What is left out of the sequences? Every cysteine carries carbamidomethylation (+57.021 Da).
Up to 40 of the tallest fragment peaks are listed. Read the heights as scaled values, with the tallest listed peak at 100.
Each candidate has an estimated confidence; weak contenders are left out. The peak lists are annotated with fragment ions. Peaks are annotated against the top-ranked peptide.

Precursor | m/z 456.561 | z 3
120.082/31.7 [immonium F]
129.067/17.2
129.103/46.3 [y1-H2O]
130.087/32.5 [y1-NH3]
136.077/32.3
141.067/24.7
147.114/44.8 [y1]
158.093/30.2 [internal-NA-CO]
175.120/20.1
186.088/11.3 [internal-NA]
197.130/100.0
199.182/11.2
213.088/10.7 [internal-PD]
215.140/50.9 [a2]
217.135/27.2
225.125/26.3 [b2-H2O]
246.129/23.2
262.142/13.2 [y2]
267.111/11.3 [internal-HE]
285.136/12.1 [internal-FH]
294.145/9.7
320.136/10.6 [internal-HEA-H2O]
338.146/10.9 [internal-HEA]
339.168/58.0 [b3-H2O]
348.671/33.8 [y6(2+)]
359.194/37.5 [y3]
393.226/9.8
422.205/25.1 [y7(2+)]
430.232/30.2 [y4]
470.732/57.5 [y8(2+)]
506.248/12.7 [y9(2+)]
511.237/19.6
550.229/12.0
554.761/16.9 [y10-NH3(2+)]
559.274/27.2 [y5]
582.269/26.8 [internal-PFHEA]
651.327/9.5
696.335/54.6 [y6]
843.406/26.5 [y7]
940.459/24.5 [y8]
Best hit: ELNAPFHEAPDK
Match probability: 99%
Monoisotopic mass: 1366.6517 Da
Intensity explained: 71%
Observed mass: 1366.661 Da
Residues the ladder does not order: E1-N3

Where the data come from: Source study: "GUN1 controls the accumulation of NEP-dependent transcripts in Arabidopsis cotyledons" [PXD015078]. The sample analysed here came from Arabidopsis thaliana. Sample conditions: strain: Col-0; genotype: wild type; material: seedlings (cotyledons); treatment: lincomycin; time: 6 days after sowing; extract: soluble protein fraction. The proteins had been digested by trypsin. What were the spectra measured on? Q Exactive.